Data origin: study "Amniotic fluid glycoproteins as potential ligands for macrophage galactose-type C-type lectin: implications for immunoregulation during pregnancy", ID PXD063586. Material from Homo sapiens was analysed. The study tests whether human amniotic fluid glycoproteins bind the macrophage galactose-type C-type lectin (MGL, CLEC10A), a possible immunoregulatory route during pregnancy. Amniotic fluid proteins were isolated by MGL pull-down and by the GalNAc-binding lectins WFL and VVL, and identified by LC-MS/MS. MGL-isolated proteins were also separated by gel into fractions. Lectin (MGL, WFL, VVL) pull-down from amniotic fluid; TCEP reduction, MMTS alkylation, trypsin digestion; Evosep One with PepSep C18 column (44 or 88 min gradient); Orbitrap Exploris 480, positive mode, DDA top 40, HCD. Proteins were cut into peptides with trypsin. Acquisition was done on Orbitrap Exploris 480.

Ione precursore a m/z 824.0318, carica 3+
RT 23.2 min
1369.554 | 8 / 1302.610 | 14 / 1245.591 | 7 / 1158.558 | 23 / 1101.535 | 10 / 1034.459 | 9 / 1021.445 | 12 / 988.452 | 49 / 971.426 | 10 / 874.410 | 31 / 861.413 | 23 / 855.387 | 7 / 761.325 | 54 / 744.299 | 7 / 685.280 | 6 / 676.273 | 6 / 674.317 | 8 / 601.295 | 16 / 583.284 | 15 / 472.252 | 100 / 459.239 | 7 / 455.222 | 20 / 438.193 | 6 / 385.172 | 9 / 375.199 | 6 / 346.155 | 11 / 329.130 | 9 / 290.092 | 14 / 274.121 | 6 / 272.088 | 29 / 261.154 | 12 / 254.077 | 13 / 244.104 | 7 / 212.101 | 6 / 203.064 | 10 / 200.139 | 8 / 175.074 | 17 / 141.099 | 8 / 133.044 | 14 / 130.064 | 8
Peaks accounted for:
- y4, 472.252
- y6, 761.325
- y8, 988.452
- y7, 874.410
- b3-H2O, 272.088
- b7, 861.413
- y10, 1158.558
- y4-NH3, 455.222
- a2, 175.074
- y5, 601.295
- y5-H2O, 583.284
- imm(C(cam)), 133.044
- y12, 1302.610
- y2, 261.154
- b8, 1021.445
- internal C[+57.0215]K[+57.0215], 346.155
- y8-NH3, 971.426
- y9, 1101.535
- b2, 203.064
- b4-H2O, 385.172
- y17(2+), 1034.459
- b12, 1369.554
- y6-NH3, 744.299
- b15(2+), 855.387
- internal LC[+57.0215]K[+57.0215], 459.239
- y11, 1245.591
- internal LC[+57.0215], 274.121
- b12-H2O(2+), 676.273
- b12(2+), 685.280
- y3, 375.199
Best match: DSSLC[+57.0215]K[+57.0215]LC[+57.0215]M[+15.9949]GSGLNLC[+57.0215]EPNNK - 75%
Neutral mass: 2469.074 Da